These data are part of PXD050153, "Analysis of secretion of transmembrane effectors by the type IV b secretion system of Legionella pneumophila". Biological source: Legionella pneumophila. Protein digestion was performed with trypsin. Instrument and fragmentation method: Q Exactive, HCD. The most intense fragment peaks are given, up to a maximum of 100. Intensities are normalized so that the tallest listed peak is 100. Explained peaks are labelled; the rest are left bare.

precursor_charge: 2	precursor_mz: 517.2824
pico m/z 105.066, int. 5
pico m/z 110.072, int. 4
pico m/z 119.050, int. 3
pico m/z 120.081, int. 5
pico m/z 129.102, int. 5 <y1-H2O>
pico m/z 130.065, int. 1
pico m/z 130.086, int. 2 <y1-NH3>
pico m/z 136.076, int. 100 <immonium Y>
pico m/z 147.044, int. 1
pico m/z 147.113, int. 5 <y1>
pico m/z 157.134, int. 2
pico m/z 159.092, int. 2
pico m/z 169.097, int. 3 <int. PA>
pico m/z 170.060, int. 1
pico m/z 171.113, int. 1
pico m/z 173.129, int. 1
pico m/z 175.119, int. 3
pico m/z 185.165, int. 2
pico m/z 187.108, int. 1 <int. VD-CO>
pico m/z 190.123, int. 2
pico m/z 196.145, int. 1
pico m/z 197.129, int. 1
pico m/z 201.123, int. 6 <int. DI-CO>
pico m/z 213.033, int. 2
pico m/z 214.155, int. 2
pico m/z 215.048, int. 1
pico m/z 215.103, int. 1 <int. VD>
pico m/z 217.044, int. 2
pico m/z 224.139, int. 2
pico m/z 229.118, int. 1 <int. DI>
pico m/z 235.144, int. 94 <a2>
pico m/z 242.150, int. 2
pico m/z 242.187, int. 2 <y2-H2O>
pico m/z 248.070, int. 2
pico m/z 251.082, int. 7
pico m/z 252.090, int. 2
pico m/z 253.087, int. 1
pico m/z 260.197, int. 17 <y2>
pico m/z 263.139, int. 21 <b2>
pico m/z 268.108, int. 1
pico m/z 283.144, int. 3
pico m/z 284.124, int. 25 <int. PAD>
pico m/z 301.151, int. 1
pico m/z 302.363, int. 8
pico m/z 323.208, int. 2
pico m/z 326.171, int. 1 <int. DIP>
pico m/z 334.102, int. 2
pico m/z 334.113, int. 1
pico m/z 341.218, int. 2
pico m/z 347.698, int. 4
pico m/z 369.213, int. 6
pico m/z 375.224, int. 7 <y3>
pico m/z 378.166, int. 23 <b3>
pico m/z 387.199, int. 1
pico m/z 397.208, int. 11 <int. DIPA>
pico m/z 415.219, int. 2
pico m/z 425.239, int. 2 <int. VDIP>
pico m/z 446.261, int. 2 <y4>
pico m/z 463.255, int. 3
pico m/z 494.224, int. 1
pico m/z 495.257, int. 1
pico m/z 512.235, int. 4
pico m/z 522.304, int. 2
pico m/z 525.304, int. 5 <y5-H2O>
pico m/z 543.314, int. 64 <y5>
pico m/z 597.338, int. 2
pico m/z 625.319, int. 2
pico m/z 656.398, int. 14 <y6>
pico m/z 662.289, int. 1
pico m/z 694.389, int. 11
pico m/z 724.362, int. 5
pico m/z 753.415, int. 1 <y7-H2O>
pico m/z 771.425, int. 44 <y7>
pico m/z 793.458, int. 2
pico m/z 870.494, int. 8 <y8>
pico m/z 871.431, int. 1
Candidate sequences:
  YVDIPADLK - high
Modified residues: none
Formula: C48H76N10O15
Theoretical neutral mass: 1032.5492 Da
Explained intensity: 79%
Bonds covered: 8 of 8
Source protein: Elongation factor G (fusA, Q5ZYP6)
Taxon: Legionella pneumophila
Precursor neutral mass: 1032.550 Da